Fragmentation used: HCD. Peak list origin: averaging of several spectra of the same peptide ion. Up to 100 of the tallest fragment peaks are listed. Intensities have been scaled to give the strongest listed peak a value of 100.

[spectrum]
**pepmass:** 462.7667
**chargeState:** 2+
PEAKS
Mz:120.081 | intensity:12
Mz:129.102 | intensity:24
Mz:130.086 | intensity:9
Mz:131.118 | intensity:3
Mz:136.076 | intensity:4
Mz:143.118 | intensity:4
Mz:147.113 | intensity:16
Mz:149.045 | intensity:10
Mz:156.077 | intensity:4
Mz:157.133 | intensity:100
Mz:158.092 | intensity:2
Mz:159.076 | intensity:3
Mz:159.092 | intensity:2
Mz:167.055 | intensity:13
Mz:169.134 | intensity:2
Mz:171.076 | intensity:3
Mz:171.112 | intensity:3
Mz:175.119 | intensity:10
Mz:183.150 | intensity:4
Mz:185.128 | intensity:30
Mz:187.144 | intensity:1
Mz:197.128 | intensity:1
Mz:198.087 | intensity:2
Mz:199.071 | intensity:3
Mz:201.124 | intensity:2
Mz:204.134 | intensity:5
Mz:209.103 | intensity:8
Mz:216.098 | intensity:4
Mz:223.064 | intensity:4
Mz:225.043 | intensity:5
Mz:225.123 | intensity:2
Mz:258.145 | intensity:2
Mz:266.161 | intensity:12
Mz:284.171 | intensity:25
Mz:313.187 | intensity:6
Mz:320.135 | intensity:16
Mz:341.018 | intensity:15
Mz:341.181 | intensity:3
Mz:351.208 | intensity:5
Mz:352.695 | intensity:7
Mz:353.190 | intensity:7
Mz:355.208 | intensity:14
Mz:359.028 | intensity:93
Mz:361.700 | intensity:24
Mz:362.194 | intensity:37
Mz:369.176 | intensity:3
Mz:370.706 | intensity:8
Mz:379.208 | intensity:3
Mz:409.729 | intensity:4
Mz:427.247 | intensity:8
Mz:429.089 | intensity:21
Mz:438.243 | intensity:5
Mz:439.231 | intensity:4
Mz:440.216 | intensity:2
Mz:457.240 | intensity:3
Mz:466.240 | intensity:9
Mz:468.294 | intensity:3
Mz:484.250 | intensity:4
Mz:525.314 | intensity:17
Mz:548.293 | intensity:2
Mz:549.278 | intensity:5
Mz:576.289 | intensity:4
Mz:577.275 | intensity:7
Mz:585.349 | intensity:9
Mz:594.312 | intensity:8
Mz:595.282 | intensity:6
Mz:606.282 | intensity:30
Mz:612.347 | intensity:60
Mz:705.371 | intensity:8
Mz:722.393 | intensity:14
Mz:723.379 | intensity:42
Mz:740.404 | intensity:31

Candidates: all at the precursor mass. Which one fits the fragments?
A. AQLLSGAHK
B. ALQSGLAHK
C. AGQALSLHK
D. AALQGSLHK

B

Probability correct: 99%
Fragment assignments:
m/z 129.102: y1-H2O
m/z 130.086: y1-NH3
m/z 143.118: int. GL-CO
m/z 147.113: y1
m/z 157.133: a2
m/z 171.112: int. GL
m/z 185.128: b2
m/z 198.087: int. QS-H2O
m/z 209.103: int. AH
m/z 216.098: int. QS
m/z 258.145: int. SGL
m/z 266.161: y2-H2O
m/z 284.171: y2
m/z 313.187: b3
m/z 355.208: y3
m/z 361.700: y7-H2O++
m/z 362.194: y7-NH3++
m/z 370.706: y7++
m/z 379.208: int. GLAH
m/z 427.247: y8++
m/z 439.231: b5-H2O
m/z 440.216: b5-NH3
m/z 457.240: b5
m/z 468.294: y4
m/z 525.314: y5
m/z 612.347: y6
m/z 722.393: y7-H2O
m/z 723.379: y7-NH3
m/z 740.404: y7